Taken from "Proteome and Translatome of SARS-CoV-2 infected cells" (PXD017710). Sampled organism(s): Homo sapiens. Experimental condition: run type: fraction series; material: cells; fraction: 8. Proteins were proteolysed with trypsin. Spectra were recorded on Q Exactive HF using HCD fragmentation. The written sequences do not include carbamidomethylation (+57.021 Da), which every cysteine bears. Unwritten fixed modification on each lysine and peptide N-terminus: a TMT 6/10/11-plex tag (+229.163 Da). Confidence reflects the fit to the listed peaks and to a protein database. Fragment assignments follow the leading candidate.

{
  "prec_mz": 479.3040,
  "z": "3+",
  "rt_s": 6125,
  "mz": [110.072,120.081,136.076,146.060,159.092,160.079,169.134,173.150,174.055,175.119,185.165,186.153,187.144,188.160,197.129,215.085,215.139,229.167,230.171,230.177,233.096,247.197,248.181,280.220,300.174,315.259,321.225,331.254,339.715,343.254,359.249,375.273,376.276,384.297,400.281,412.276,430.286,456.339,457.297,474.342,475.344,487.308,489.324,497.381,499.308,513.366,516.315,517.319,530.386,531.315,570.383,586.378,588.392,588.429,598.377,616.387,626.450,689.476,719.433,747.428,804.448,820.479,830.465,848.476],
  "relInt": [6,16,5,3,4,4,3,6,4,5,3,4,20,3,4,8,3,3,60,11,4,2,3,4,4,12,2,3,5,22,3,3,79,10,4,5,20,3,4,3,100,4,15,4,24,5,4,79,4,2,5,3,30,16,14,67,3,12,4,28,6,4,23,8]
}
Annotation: [(376.276, "y1 +K"), (475.344, "y2 +V"), (588.429, "y3 +I"), (689.476, "y4 +T"), (343.254, "b1 +L"), (430.286, "b2 +S"), (517.319, "b3 +S"), (616.387, "b4 +V"), (747.428, "b5 +M"), (848.476, "b6 +T"), (359.249, "y1-NH3"), (412.276, "b2-H2O"), (499.308, "b3-H2O"), (598.377, "b4-H2O"), (830.465, "b6-H2O"), (315.259, "a1"), (489.324, "a3"), (588.392, "a4"), (719.433, "a5"), (820.479, "a6"), (187.144, "internal TI-CO"), (197.129, "internal TI-H2O"), (215.085, "internal MT-H2O"), (215.139, "internal TI"), (233.096, "internal MT"), (230.171, "tag ion")]
Candidate: LSSVMTIVK, probability 99%
PTMs: only the fixed ones
Calculated monoisotopic mass: 1434.8886 Da
Mass error: +1.1 ppm
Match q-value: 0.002
Protein: rRNA methyltransferase 3, mitochondrial (MRM3, Q9HC36)
Position in protein: 104-112
Organism: Homo sapiens